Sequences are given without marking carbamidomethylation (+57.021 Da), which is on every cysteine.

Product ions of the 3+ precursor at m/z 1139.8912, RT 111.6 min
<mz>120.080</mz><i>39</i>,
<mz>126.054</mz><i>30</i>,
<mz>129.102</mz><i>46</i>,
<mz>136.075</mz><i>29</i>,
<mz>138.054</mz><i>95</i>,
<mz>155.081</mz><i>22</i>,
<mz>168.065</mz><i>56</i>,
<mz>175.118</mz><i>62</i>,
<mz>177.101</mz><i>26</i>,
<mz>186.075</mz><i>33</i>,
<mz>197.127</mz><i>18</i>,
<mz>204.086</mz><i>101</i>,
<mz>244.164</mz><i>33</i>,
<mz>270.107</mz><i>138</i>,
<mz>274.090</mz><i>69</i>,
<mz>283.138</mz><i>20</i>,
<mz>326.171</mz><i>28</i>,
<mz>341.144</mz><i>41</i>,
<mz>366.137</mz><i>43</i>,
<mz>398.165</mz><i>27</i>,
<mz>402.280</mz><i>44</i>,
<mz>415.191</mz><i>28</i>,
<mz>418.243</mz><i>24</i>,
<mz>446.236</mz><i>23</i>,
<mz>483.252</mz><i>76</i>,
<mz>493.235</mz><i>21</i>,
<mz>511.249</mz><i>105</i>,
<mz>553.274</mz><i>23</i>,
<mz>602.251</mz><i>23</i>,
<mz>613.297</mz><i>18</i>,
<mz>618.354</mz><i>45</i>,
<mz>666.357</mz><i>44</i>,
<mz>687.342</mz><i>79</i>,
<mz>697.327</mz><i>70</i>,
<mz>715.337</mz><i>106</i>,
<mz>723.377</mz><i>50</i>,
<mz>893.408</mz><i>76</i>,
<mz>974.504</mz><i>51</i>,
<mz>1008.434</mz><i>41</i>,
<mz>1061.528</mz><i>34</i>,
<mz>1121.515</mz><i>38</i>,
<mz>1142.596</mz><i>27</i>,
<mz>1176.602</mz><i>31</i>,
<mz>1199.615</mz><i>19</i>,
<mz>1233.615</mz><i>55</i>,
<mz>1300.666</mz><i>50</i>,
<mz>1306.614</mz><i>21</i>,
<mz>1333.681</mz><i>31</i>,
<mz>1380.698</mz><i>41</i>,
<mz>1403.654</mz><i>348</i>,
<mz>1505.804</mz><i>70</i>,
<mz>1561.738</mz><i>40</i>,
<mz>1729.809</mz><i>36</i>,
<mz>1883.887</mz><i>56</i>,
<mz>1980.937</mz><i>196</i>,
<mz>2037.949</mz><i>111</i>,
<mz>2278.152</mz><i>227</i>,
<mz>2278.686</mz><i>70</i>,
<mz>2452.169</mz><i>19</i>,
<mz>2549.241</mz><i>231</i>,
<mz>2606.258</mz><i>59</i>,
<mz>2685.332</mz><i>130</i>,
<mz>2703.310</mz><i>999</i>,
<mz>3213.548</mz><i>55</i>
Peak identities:
ion	m/z
y1	175.118
y3	402.280
y5	618.354
y7	893.408
y8	1008.434
y9	1121.515
y11	1306.614
y12	1403.654
y14	1561.738
y16	1729.809
y18	1883.887
y19	1980.937
y20	2037.949
y24	2452.169
y25	2549.241
y26	2606.258
y27	2703.310
y33	3213.548
b7	602.251
b8	715.337
b15	1380.698
b8-H2O	697.327
a2	177.101
a8	687.342
internal PG	155.081
internal PGD	270.107
internal PGQ	283.138
internal PGDA	341.144
internal PGDAG	398.165
internal PGQID	511.249
internal PGPPGF	553.274
immonium F	120.080
Ranking:
1) GFPGDAGLPGPPGFLGPPGPAGTPGQIDCDTDVKR, 99%
Formula: C151H229N41O48S | Backbone bonds with an ion: 19 of 34 | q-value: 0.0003 | Source protein: Collagen alpha-2(IV) chain (COL4A2, P08572) | Residues: 633-667 | Protein's organism: Homo sapiens

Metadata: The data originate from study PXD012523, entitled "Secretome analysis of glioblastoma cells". The sample was taken from Homo sapiens. The study asks which proteins glioblastoma cells secrete under hypoxia in a PERK-dependent way. Conditioned serum-free media from LN308 cells were collected after 72 h under hypoxia or normoxia, with or without the PERK inhibitor GSK2606414, and analysed by label-free shotgun proteomics. Recorded for this sample: strain: LN308 glioblastoma cell line; material: conditioned medium (secretome); medium: serum-free DMEM; extract: ethanol-precipitated proteins, tryptic digest. enzyme=trypsin. The experiment used Q Exactive as its mass spectrometer.